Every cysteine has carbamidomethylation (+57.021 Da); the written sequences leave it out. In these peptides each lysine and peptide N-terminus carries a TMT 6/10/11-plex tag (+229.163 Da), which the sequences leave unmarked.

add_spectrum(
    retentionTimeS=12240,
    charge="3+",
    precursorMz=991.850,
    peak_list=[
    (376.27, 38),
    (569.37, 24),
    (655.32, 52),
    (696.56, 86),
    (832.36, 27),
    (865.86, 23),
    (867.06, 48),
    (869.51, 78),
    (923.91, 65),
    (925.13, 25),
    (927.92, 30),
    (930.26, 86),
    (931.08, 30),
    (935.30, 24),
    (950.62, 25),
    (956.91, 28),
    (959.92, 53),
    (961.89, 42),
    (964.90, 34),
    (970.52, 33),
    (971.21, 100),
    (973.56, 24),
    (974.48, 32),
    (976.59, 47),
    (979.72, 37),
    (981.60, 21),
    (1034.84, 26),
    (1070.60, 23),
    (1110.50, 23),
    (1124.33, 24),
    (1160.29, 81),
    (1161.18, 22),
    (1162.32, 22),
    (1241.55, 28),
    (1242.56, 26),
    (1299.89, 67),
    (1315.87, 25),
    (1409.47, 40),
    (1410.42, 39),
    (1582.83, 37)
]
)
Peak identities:
mz,ion
376.27,y1+
696.56,y8++
867.06,y11++
923.91,y12++
1124.33,y15++
1160.29,y16++
655.32,b3+
1241.55,b8+
1582.83,b11+
970.52,b12++
1070.60,b14++
1299.89,b18++
950.62,b6-H2O+
1110.50,b7-H2O+
1034.84,b13++ or y7+
1242.56,b8+ isotope
Best candidate: YFDALECLPEDKEALTEDK (near certain)
Mods: only the fixed ones; Formula: C124[13C]12H212N25[15N]3O43S; Calculated monoisotopic mass: 2972.5297 Da; Matched intensity: 43%; Bonds covered: 8 of 18; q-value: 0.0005; Organism: Rattus norvegicus; Cleavage: one end was not made by the enzyme

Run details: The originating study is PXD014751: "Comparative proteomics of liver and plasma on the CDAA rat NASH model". The specimen is from Rattus norvegicus. Conditions of this sample: strain: Han Wistar (RjHan:WI); time: 12 weeks on diet; diet: CDAA and CSAA animals mixed in one TMT plex. Cleavage enzyme: trypsin. The instrument in this experiment was Orbitrap Fusion Lumos; ions were fragmented by CID. Expect fragment mass errors of up to 0.5 m/z.